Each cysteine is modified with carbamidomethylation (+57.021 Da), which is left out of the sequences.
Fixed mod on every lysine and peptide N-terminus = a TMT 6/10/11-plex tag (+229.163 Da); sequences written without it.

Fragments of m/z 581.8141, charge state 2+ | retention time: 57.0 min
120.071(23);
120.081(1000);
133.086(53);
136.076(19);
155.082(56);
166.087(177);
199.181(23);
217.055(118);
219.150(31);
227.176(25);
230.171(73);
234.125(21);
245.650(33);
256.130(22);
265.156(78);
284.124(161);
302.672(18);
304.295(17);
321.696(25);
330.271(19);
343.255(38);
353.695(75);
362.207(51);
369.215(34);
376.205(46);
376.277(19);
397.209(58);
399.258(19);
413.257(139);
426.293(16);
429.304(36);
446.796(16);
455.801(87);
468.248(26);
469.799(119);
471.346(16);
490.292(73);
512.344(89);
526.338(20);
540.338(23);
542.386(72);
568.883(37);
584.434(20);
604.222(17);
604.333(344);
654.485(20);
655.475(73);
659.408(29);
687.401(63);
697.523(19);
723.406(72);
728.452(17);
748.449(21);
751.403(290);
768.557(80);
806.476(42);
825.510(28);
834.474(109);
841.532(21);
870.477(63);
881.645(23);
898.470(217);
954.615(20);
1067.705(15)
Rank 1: LM[Oxidation]NFFVF - almost certain, 99%
Mods: oxidation on M2
Mass error: +3.5 ppm
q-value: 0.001
Protein match: Mesoderm-specific transcript homolog protein (Mest, Q6P5P5)
Protein's organism: Rattus norvegicus
Precursor neutral mass: 1161.614 Da
Cleavage: one end was not made by the enzyme
Explained peaks:
120.071(23) = n/a;
120.081(1000) = immonium F;
133.086(53) = n/a;
136.076(19) = n/a;
155.082(56) = n/a;
166.087(177) = y1;
199.181(23) = n/a;
217.055(118) = n/a;
219.150(31) = n/a;
227.176(25) = n/a;
230.171(73) = intact tag;
234.125(21) = n/a;
245.650(33) = n/a;
256.130(22) = n/a;
265.156(78) = y2;
284.124(161) = n/a;
302.672(18) = n/a;
304.295(17) = n/a;
321.696(25) = n/a;
330.271(19) = n/a;
343.255(38) = b1;
353.695(75) = n/a;
362.207(51) = n/a;
369.215(34) = n/a;
376.205(46) = n/a;
376.277(19) = n/a;
397.209(58) = n/a;
399.258(19) = n/a;
413.257(139) = n/a;
426.293(16) = b2-64;
429.304(36) = n/a;
446.796(16) = n/a;
455.801(87) = n/a;
468.248(26) = n/a;
469.799(119) = n/a;
471.346(16) = n/a;
490.292(73) = b2;
512.344(89) = n/a;
526.338(20) = n/a;
540.338(23) = b3-64;
542.386(72) = n/a;
568.883(37) = n/a;
584.434(20) = n/a;
604.222(17) = n/a;
604.333(344) = b3;
654.485(20) = n/a;
655.475(73) = n/a;
659.408(29) = n/a;
687.401(63) = b4-64;
697.523(19) = n/a;
723.406(72) = a4;
728.452(17) = n/a;
748.449(21) = n/a;
751.403(290) = b4;
768.557(80) = n/a;
806.476(42) = n/a;
825.510(28) = n/a;
834.474(109) = b5-64;
841.532(21) = n/a;
870.477(63) = a5;
881.645(23) = n/a;
898.470(217) = b5;
954.615(20) = n/a;
1067.705(15) = n/a

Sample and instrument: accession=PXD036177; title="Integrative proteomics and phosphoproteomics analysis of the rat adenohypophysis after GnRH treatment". This one is from Rattus norvegicus. Protein cleavage by trypsin. MS/MS on Q Exactive HF, fragmentation by HCD.